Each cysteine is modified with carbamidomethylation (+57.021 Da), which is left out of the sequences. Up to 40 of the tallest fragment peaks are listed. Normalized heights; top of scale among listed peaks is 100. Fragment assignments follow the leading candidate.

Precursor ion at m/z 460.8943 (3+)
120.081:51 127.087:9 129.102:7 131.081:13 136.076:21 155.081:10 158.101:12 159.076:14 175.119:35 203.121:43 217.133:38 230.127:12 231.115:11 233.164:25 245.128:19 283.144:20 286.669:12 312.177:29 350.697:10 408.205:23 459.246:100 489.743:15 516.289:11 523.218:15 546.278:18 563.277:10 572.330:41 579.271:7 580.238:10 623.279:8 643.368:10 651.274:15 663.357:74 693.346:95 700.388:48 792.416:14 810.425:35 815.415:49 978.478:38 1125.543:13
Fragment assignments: 120.081 (immonium F), 127.087 (int. GP-CO), 131.081 (a(2)+), 136.076 (immonium Y), 155.081 (int. GP), 159.076 (b(2)+), 175.119 (y(1)+), 217.133 (int. PF-CO), 230.127 (y(3)++), 245.128 (int. PF), 286.669 (y(4)++), 312.177 (y(2)+), 350.697 (y(6)++), 408.205 (y(10)+++), 459.246 (y(3)+), 489.743 (y(8)++), 523.218 (int. PFYD), 563.277 (y(9)++), 572.330 (y(4)+), 580.238 (int. PFYDG), 643.368 (y(5)+), 651.274 (int. PFYDGA), 700.388 (y(6)+), 815.415 (y(7)+), 978.478 (y(8)+), 1125.543 (y(9)+)
Peptide call: TGPFYDGAIFHR
Confidence: almost certain, 99%
Cleavages seen: 10 of 11
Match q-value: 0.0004
Measured neutral mass: 1379.661 Da
Order not fixed by the main ion series: T1-G2

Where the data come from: Proteolysis was carried out with trypsin. The measurements used Q Exactive as the mass spectrometer and HCD for fragmentation.